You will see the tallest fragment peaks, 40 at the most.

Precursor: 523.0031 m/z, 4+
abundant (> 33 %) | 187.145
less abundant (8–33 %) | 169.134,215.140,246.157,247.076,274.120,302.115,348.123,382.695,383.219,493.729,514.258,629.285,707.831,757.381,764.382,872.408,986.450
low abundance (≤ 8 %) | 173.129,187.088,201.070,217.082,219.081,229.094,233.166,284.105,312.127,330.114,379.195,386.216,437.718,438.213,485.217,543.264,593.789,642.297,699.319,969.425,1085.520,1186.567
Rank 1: TLMDTINNTVNDKDMHGR(me), very likely, 90%
Modifications: methylation on R18 | Formula: C84H141N27O31S2 | Backbone bonds with an ion: 11 of 17 | Precursor neutral mass: 2087.983 Da
What each peak is:
187.15	a_2+
215.14	b_2+
217.08	internal-DT
219.08	internal-MD-CO
229.09	internal-NN
246.16	y_2+
247.08	internal-MD
330.11	internal-MDT-H2O
348.12	internal-MDT
379.20	y_6++
383.22	y_3+
485.22	y_8-NH3++
493.73	y_8++
514.26	y_4+
543.26	y_9++
593.79	y_10++
629.29	y_5+
642.30	y_11-NH3++
699.32	y_12-NH3++
707.83	y_12++
757.38	y_6+
872.41	y_7+
969.43	y_8-NH3+
986.45	y_8+
1085.52	y_9+
1186.57	y_10+

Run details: Species listed for the study: Candidatus Kuenenia stuttgartensis and Candidatus Brocadia sapporoensis. The sample: material: enrichment culture biomass. Digestion of the proteins employed trypsin. These are HCD spectra acquired on Q Exactive.